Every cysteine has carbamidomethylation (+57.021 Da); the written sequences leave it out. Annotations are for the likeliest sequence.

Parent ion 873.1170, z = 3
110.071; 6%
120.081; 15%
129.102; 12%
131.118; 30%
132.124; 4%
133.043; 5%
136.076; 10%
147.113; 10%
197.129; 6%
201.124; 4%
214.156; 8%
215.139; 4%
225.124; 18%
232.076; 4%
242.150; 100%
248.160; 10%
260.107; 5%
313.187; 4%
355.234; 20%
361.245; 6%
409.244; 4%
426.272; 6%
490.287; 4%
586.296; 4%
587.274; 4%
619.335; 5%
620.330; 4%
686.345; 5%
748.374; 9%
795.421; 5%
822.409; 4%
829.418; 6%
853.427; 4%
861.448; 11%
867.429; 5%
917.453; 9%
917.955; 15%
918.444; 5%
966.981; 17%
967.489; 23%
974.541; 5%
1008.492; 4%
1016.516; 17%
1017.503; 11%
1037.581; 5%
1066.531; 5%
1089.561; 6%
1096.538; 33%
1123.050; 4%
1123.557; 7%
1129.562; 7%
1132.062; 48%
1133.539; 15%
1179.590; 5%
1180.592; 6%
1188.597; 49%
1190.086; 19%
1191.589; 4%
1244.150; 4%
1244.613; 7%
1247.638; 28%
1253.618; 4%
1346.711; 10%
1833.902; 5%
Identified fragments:
m/z 147.113: y1 +K
m/z 248.160: y2 +T
m/z 361.245: y3 +I
m/z 490.287: y4 +E
m/z 619.335: y5 +E
m/z 748.374: y6 +E
m/z 861.448: y7 +L
m/z 974.541: y8 +L
m/z 1089.561: y9 +D
m/z 1247.638: y11 +GT
m/z 1346.711: y12 +V
m/z 795.421: y14(2+) +DK
m/z 1833.902: y16 +ED
m/z 917.453: y16(2+)
m/z 966.981: y17(2+) +V
m/z 1016.516: y18(2+) +V
m/z 1096.538: y19(2+) +C
m/z 1132.062: y20(2+) +A
m/z 1188.597: y21(2+) +I
m/z 242.150: b2 +LQ
m/z 355.234: b3 +I
m/z 426.272: b4 +A
m/z 586.296: b5 +C
m/z 822.409: b15(2+)
m/z 129.102: y1-H2O
m/z 1123.050: y20-H2O(2+)
m/z 1179.590: y21-H2O(2+)
m/z 225.124: b2-NH3
m/z 409.244: b4-NH3
m/z 1253.618: b11-H2O
m/z 214.156: a2
m/z 867.429: p-NH3(3+)
m/z 197.129: internal-IT-H2O
m/z 215.139: internal-IT
m/z 232.076: internal-AC
m/z 260.107: internal-CV
m/z 313.187: internal-QIA
m/z 133.043: imm C(cam)
m/z 917.955: y16(2+) iso1
m/z 967.489: y17(2+) iso1
m/z 1123.557: y20-H2O(2+) iso1
Sequences that fit:
1. LQIACVVEDDKVGTDLLEEEITK	firm, 99%
Elemental formula: C112H189N27O42S | Calculated mass: 2616.3204 Da | Bond coverage: 18 of 22 | Order taken from the database: L1-Q2, E8-D9, D10-K11, G13-T14

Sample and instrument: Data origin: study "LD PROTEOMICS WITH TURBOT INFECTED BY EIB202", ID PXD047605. This one is from Scophthalmus maximus. The sample: material: liver lipid droplets; time: 48 hours post-injection; treatment: PBS injection (control). Enzyme used for proteolysis: trypsin. Instrument: Q Exactive HF, HCD.